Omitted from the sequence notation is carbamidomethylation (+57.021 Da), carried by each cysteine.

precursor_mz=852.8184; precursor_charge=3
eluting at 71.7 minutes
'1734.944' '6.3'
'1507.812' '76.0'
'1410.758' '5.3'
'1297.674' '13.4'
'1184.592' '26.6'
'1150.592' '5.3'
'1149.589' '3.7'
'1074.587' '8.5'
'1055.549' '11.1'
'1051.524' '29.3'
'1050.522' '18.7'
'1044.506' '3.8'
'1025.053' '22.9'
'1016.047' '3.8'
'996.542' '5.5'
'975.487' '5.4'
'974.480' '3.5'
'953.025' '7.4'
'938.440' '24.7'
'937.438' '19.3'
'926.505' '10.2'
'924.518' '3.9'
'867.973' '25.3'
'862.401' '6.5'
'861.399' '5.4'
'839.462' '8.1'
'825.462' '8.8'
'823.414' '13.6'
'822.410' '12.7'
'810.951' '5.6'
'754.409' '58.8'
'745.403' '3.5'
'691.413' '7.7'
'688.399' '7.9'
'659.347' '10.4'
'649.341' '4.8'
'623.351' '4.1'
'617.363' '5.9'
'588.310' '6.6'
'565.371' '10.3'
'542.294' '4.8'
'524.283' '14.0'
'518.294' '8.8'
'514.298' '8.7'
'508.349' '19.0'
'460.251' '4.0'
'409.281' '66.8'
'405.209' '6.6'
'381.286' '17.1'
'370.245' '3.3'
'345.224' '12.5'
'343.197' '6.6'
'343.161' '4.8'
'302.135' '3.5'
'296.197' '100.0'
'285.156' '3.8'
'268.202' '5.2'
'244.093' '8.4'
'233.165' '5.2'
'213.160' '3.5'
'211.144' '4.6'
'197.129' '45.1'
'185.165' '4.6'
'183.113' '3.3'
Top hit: [Delta:H(2)C(2)]-IGVLVGSGIGGLPLIEETHAVLTER
P(correct): 90%
Modifications: an acetaldehyde adduct on the N-terminus | Error: +0.4 ppm | Share of listed intensity explained: 72% | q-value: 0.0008 | Protein: 3-oxoacyl-[acyl-carrier-protein] synthase 2 (fabF, Q0K8M3) | Residues: 101-125 | Neutral mass: 2555.433 Da
Explained peaks: 185.17 -> internal VL-CO; 197.13 -> b2; 211.14 -> internal LP; 213.16 -> internal VL; 268.20 -> a3; 285.16 -> internal GIGG; 296.20 -> b3; 381.29 -> a4; 405.21 -> y3; 409.28 -> b4; 508.35 -> b5; 518.29 -> y4; 565.37 -> b6; 617.36 -> y5; 649.34 -> y11^2; 688.40 -> y6; 691.41 -> b8-H2O; 745.40 -> y13-H2O^2; 754.41 -> y13^2; 810.95 -> y14^2; 825.46 -> y7; 839.46 -> y15^2; 867.97 -> y16^2; 924.52 -> y17^2; 926.51 -> y8; 953.03 -> y18^2; 996.54 -> y19^2; 1016.05 -> y20-H2O^2; 1025.05 -> y20^2; 1055.55 -> y9; 1074.59 -> y21^2; 1184.59 -> y10; 1297.67 -> y11; 1410.76 -> y12; 1507.81 -> y13; 1734.94 -> y16

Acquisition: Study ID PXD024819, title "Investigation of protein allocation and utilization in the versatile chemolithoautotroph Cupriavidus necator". The material is from Cupriavidus necator H16. Sample conditions: strain: H16 (DSM 428); genome: GCA_000009285.2; material: whole cells; setting: chemostat steady state; medium: minimal medium, ammonium limitation (fructose carbon source); dilution rate: 0.25 per hour. The peptides result from digestion with trypsin. Instrument used: Q Exactive HF. Fragmentation used: HCD.